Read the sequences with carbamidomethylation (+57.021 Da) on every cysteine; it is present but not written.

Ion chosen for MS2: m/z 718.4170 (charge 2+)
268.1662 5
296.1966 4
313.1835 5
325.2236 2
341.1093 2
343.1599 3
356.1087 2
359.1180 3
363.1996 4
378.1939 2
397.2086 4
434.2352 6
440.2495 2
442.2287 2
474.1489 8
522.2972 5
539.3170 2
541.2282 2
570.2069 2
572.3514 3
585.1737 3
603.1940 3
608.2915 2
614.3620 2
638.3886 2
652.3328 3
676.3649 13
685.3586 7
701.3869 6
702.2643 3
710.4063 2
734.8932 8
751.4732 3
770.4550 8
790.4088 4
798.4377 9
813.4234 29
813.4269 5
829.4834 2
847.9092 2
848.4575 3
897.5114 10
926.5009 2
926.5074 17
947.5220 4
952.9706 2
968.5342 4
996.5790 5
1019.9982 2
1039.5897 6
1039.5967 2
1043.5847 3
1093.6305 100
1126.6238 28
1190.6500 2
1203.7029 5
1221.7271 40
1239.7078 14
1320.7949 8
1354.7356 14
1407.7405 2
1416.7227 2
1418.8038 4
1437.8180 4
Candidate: DVKPVVLYEFVK, confident, 99%
Chemical formula: C70H110N14O18
Calculated mass: 1434.8123 Da
Error: +5.0 ppm
Explained intensity: 46%
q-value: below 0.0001
Assignments:
mz,ion
522.2972,y4+
685.3586,y5+ +Y
798.4377,y6+ +L
897.5114,y7+ +V
996.5790,y8+ +V
1093.6305,y9+ +P
1221.7271,y10+ +K
1320.7949,y11+ +V
440.2495,b4+
539.3170,b5+ +V
638.3886,b6+ +V
751.4732,b7+ +L
1043.5847,b9+ +YE
1190.6500,b10+ +F
296.1966,PVV internal
325.2236,VKP internal
701.3869,PVVLYE internal

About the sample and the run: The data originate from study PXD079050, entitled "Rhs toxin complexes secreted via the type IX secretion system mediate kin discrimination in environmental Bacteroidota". organism=Chryseobacterium nematophagum. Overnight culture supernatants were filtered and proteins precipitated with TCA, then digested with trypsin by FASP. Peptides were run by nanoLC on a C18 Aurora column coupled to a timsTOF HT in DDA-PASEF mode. The sample: material: culture supernatant (secreted proteins); time: overnight culture; extract: TCA precipitation. Digestion of the proteins employed trypsin. Instrument: timsTOF HT.